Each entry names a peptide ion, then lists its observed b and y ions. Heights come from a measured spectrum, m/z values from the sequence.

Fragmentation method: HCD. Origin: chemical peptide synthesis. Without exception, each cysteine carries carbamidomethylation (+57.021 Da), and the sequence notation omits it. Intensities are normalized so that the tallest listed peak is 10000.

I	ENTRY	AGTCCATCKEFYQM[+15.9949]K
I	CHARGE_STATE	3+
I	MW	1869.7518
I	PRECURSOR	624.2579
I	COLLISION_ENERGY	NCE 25
# M/Z	norm. int.	annotation
129.066	1389	b2
147.113	833	y1
230.114	1666	b3
294.148	1111	y2
422.207	555	y3
495.242	555	y7++
570.218	555	b10++
575.257	1111	y8++
585.270	2222	y4
625.781	2222	y9++
661.299	2500	y10++
732.339	1666	y5
741.315	7500	y11++
821.330	10000	y12++
861.381	1389	y6
862.830	555	b14++
871.854	4443	y13++
900.365	3889	y14++
989.476	278	y7

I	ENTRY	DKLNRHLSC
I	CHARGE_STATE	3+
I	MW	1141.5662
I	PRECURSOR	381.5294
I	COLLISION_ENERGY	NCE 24
# M/Z	norm. int.	annotation
179.048	10000	y1
244.129	400	b2
266.081	4199	y2
357.213	200	b3
379.165	300	y3
382.712	3999	b6++
393.687	300	y6++
439.254	5698	b7++
450.229	3201	y7++
482.770	7998	b8++
514.277	600	y8++
764.416	400	b6
786.368	100	y6

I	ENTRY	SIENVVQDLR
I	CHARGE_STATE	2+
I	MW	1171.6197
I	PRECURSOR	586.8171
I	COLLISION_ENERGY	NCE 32
# M/Z	norm. int.	annotation
175.119	1100	y1
201.123	4500	b2
288.203	5498	y2
330.166	1000	b3
403.230	1400	y3
444.209	1000	b4
531.289	4099	y4
543.277	1200	b5
630.357	10000	y5
729.425	2900	y6
843.468	5200	y7
972.511	7700	y8

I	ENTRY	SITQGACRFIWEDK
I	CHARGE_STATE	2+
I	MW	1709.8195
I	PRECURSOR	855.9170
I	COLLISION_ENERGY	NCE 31
# M/Z	norm. int.	annotation
147.113	3501	y1
201.123	4500	b2
262.140	10000	y2
302.171	1500	b3
391.182	3501	y3
511.248	500	b9++
577.262	7998	y4
641.306	750	y10++
660.830	500	b11++
690.346	750	y5
705.335	2250	y11++
725.351	1000	b12++
755.859	8501	y12++
812.401	750	y13++
837.414	750	y6
874.420	1500	b8
993.515	1500	y7
1021.488	2000	b9
1134.572	6250	b10
1153.546	1750	y8
1224.583	750	y9
1281.604	4751	y10
1320.652	2500	b11
1409.663	1250	y11
1449.694	3250	b12
1510.711	1500	y12
1564.721	1500	b13